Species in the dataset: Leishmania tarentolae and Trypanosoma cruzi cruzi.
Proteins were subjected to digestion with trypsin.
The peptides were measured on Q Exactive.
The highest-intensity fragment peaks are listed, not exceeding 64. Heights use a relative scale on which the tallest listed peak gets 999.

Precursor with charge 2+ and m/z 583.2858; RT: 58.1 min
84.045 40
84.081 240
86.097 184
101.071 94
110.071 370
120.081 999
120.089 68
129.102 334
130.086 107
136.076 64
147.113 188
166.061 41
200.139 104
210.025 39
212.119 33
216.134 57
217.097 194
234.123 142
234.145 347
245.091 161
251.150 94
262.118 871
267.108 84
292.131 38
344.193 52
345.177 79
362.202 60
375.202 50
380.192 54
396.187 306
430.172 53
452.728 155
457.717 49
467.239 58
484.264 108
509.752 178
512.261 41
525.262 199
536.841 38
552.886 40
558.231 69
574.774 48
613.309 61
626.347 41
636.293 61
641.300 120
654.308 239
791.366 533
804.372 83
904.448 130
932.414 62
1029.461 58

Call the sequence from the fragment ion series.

The precursor sits at m/z 583.2858 with charge 2+, so the neutral mass is 1164.557 Da.

We read the y series from the C-terminus, starting from water plus a proton (19.018):
y1 147.113: +128.095 = K
y2 234.145: +87.032 = S
y3 362.202: +128.057 = Q
y4 525.262: +163.060 = Y
y5 654.308: +129.046 = E
y6 791.366: +137.058 = H
y7 904.448: +113.082 = L/I
MH+ exceeds the last y ion by 261.12, corresponding to perhaps F + N (order unknown)

b ladder, read from the N-terminal end, beginning with a proton (1.007):
b2 262.118: +261.111 = perhaps F + N (order unknown)
b3 375.202: +113.084 = L/I
b4 512.261: +137.059 = H
b5 641.300: +129.039 = E
b6 804.372: +163.072 = Y
b7 932.414: +128.042 = Q
From the last b ion to the whole peptide (MH+ - H2O): 215.14 = perhaps K + S (order unknown)

So far the sequence reads {261.111}LHEYQSK, with masses in place of the unread parts. L is written for L/I.

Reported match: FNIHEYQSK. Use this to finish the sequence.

FN accounts for the 261.111 gap (calc. 261.111).
Calculated mass 1164.556 Da; observed 1164.557 Da.

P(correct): 0.99
Peak assignments: 147.11: y1; 234.15: y2; 362.20: y3; 525.26: y4; 654.31: y5; 791.37: y6; 396.19: y6 2+; 904.45: y7; 452.73: y7 2+; 509.75: y8 2+; 262.12: b2; 375.20: b3; 512.26: b4; 641.30: b5; 804.37: b6; 932.41: b7; 129.10: y1-H2O; 130.09: y1-NH3; 216.13: y2-H2O; 344.19: y3-H2O; 345.18: y3-NH3; 636.29: y5-H2O; 245.09: b2-NH3; 457.72: b7-H2O 2+; 234.12: a2; 484.26: a4; 613.31: a5; 574.77: precursor-NH3 2+; 251.15: internal IH; 267.11: internal HE; 292.13: internal YQ; 380.19: internal IHE; 430.17: internal HEY; 558.23: internal HEYQ; 84.05: immonium E-H2O; 84.08: immonium K-NH3; 86.10: immonium L/I; 101.07: immonium Q; 110.07: immonium H; 120.08: immonium F; 136.08: immonium Y